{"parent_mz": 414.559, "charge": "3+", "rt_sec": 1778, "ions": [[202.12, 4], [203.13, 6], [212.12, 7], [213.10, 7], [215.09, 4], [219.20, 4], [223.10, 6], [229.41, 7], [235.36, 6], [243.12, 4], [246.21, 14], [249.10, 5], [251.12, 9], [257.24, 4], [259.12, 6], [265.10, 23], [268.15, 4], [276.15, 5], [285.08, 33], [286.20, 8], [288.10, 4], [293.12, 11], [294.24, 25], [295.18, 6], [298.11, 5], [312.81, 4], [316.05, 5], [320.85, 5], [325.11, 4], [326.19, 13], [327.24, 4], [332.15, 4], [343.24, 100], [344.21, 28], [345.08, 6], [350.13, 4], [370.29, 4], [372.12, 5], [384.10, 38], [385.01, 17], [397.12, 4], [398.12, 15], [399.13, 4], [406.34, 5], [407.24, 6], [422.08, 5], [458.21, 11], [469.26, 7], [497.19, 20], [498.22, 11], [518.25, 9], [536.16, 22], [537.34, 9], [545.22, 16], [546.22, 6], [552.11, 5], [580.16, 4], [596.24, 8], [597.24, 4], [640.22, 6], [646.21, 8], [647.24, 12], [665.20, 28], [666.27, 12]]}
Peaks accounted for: y2 +AR = 246.21, y3 +P = 343.24, y4 +D = 458.21, y5 +S = 545.22, y6 +T = 646.21, b3 +VFH = 384.10, b4 +I = 497.19, b5 +V = 596.24, y5 isotope = 546.22, b5 isotope = 597.24
Putative peptide: VFHIVTSDPAR [near certain, 99%]
PTMs: none
Formula: C56H88N16O16
Monoisotopic mass: 1240.6564 Da
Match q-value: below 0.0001
Source protein: Aspartokinase 3 (yclM, P94417)
Protein positions: 20-30
Measured neutral mass: 1240.655 Da
Residues the ladder does not order: V1-H3, A10-R11

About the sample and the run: Biological source: Bacillus subtilis subsp. subtilis NCIB 3610 = ATCC 6051 = DSM 10. Recorded for this sample: strain: NCIB 3610; material: pellicle biofilm cells; time: 28 h. The enzyme used for digestion was trypsin. Fragment ions were generated by HCD. Fragment masses are of low resolution, good to about 0.5 m/z.